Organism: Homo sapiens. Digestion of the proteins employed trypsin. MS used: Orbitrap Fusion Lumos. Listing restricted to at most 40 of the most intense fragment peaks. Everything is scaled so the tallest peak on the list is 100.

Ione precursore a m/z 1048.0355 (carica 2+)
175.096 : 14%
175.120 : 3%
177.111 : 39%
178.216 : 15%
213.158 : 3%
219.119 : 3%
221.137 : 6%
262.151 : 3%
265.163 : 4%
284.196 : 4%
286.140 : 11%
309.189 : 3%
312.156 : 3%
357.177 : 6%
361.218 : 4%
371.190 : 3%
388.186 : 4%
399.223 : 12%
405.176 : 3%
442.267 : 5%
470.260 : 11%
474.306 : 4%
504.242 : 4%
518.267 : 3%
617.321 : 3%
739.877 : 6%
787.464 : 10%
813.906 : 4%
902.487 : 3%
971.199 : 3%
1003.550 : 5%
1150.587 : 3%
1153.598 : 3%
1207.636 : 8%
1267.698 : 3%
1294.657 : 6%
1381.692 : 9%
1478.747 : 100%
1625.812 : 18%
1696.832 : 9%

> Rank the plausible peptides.
ADVLAFPSSGFTDLAEIVSR, high

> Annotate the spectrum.
175.12 y1 | 262.15 y2 | 361.22 y3 | 474.31 y4 | 787.46 y7 | 902.49 y8 | 1003.55 y9 | 1207.64 y11 | 1294.66 y12 | 1381.69 y13 | 1478.75 y14 | 739.88 y14++ | 1625.81 y15 | 1696.83 y16 | 286.14 b3 | 399.22 b4 | 470.26 b5 | 617.32 b6 | 442.27 a5 | 213.16 internal VL | 284.20 internal VLA